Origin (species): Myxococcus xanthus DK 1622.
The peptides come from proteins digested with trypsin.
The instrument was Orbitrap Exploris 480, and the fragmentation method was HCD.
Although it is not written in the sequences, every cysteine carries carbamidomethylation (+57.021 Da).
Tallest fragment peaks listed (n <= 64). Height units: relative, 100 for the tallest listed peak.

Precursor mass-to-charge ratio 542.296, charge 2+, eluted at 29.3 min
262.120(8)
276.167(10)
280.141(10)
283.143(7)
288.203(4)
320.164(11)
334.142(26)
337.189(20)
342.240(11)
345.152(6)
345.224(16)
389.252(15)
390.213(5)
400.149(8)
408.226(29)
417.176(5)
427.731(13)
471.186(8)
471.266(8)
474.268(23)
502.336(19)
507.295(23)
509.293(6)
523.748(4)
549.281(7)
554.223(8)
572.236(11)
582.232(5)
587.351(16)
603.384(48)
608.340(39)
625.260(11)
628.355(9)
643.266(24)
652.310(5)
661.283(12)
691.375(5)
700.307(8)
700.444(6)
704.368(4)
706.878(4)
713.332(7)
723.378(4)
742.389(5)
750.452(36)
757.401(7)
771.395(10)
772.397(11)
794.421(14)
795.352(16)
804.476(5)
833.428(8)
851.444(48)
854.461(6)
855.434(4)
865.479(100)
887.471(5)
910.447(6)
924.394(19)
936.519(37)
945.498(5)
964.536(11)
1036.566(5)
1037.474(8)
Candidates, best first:
- FADFTLITR - 99%
Modified residues: none; Calculated monoisotopic mass: 1082.5760 Da; Matched intensity: 32%; Backbone bonds with an ion: 7 of 8; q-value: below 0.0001; Source protein: DNA polymerase IV (dinB, Q1D9A8); Protein positions: 293-301; Order not shown by the fragments: T8-R9
Identified fragments: {"276.167": "y2+", "334.142": "b3+", "389.252": "y3+", "502.336": "y4+", "603.384": "y5+", "750.452": "y6+", "865.479": "y7+", "936.519": "y8+"}